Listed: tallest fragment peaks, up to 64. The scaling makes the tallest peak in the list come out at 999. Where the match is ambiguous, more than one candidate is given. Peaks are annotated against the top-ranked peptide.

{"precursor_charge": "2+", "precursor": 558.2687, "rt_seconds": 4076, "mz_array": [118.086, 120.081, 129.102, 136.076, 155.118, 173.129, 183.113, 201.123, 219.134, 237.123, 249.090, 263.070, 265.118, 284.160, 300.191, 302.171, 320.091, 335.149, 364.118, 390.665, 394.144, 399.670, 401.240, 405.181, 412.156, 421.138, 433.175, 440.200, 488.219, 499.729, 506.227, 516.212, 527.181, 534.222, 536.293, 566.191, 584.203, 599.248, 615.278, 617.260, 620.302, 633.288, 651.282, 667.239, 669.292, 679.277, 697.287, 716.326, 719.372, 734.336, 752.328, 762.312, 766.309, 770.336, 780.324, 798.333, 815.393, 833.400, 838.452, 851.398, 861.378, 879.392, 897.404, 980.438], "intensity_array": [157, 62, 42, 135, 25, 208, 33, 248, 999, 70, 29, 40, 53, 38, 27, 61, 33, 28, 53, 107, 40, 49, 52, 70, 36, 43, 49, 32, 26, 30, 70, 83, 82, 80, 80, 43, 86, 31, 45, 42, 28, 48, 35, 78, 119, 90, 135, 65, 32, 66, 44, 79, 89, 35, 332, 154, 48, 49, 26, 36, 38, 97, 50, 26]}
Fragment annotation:
- y1+, 118.086
- y2+, 219.134
- b2+, 265.118
- b3+, 412.156
- b4+, 527.181
- b5+, 584.203
- b6+, 697.287
- b7+, 798.333
- b8+, 897.404
- y2-H2O+, 201.123
- y3-H2O+, 300.191
- y4-H2O+, 401.240
- y8-H2O+, 833.400
- b3-H2O+, 394.144
- b5-H2O+, 566.191
- b6-CH4SO+, 633.288
- b6-H2O+, 679.277
- b7-CH4SO+, 734.336
- b7-H2O+, 780.324
- b8-H2O+, 879.392
- b9-H2O+, 980.438
- a2+, 237.123
- a6+, 669.292
- a7+, 770.336
- internal-TM[+15.9949], 249.090
- internal-M[+15.9949]D, 263.070
- internal-TVT-H2O, 284.160
- internal-TVT, 302.171
- internal-M[+15.9949]DG, 320.091
- internal-TM[+15.9949]D, 364.118
- internal-TM[+15.9949]DG, 421.138
- internal-M[+15.9949]DGI, 433.175
- immonium Y, 136.076
Interpretation: YTM[+15.9949]DGITVTV (0.99)
Formula: C48H78N10O18S
Theoretical neutral mass: 1114.5216 Da
Precursor error: +1.1 ppm
Intensity explained: 67%
Bond coverage: 8 of 9
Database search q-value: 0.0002
Protein: Cytochrome P450 2E1 (CYP2E1, P05181)
Position in protein: 284-293
Residues the ladder does not order: Y1-T2

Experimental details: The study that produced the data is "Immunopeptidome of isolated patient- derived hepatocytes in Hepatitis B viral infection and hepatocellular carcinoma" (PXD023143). The specimen is from Homo sapiens. Sample details: extract: HLA-I bound peptides (immunoprecipitation). Sample preparation did not include digestion with a protease. The fragmentation method was HCD, and the measurements were made on Orbitrap Fusion Lumos.